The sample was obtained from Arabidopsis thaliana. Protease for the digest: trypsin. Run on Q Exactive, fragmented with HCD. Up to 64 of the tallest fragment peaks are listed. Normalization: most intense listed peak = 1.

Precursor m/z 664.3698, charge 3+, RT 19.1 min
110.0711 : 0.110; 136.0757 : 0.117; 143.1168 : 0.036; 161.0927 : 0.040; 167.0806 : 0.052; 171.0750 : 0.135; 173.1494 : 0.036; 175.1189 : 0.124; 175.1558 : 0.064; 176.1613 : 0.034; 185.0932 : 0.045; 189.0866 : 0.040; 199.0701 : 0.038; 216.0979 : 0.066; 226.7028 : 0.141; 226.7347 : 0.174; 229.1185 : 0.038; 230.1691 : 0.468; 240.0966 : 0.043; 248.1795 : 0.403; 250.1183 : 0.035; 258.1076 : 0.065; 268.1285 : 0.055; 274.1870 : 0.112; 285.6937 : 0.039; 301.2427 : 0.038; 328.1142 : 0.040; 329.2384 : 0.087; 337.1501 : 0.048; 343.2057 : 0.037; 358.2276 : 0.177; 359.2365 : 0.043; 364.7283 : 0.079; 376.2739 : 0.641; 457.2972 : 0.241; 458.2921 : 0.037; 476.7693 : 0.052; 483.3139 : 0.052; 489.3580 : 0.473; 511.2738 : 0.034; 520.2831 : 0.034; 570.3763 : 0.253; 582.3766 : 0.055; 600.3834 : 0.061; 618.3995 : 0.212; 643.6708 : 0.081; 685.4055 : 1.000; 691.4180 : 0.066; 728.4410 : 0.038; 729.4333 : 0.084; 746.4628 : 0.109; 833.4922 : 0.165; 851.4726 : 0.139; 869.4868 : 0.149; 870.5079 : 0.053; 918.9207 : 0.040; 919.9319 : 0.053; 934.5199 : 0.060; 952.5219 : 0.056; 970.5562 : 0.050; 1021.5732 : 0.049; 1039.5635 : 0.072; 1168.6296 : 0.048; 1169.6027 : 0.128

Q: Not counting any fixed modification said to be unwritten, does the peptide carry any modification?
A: Modified: yes (a TMT 6/10/11-plex tag on the N-terminus and a TMT 6/10/11-plex tag on K14).

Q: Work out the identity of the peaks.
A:
y1: 376.2739
y2: 489.3580
y3: 618.3995
y4: 746.4628
y5: 833.4922
y6: 934.5199
y7: 1021.5732
b1: 358.2276
b2: 457.2972
b3: 570.3763
b4: 685.4055
b6: 869.4868
b7: 970.5562
y3-18: 600.3834
y4-18: 728.4410
y4-17: 729.4333
y4-18^2+: 364.7283
b6-18: 851.4726
b7-18: 952.5219
b8-18: 1039.5635
internal ST-28: 161.0927
internal PS-18: 167.0806
internal ST-18: 171.0750
internal PS: 185.0932
internal ST: 189.0866
internal SQ: 216.0979
internal ID: 229.1185
internal QE-18: 240.0966
internal QE: 258.1076
whole tag: 230.1691
b1 M+1: 359.2365

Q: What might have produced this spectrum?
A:
1) [+229.1629]-QVIDPSTSTSQEIK[+229.1629] [near certain, 99%]

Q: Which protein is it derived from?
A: Flocculation protein (DUF1296) (At3g07660, Q0WUY5), residues 122 to 135; number of other genes with the same peptide: 3.

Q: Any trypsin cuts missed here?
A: Missed sites: 0.

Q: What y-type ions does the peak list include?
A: y1, y2, y3, y4, y5, y6 and y7.

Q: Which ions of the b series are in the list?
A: b1, b2, b3, b4, b6 and b7.